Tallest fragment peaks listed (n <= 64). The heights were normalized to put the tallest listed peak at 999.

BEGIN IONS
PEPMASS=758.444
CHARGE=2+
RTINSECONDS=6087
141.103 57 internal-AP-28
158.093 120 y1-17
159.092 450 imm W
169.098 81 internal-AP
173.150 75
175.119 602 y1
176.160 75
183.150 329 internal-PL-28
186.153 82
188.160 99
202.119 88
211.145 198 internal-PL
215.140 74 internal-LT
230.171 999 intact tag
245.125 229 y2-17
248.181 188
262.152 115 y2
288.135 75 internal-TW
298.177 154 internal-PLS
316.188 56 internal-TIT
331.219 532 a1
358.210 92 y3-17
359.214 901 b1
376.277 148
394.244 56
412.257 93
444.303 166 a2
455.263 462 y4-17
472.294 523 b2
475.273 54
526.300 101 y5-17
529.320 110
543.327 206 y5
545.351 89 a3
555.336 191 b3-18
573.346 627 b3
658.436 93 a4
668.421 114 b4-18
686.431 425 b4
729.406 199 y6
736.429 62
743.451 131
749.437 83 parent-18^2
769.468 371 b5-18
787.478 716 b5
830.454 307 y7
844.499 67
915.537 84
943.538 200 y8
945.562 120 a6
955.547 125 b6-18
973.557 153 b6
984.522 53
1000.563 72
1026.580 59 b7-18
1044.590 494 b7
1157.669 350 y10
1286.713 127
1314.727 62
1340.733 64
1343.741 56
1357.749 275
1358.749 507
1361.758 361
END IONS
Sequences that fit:
1. [TMT6plex]-ELTITWAPLSR | 99%
Modifications: a TMT 6/10/11-plex tag on the N-terminus
Chemical formula: C67[13C]4H115N16[15N]O19
Theoretical neutral mass: 1514.8660 Da
Explained intensity: 79%
Bond coverage: 9 of 10
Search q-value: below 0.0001
Protein: Contactin-1 (Cntn1, P12960)
Protein's organism: Mus musculus
Observed mass: 1514.873 Da

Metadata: The origin of the sample is Mus musculus. Sample conditions: material: spinal cord, Triton X-100 insoluble fraction; extract: 0.5% Triton X-100 insoluble fraction. The protease here was trypsin. The experiment used Orbitrap Fusion Lumos as its mass spectrometer.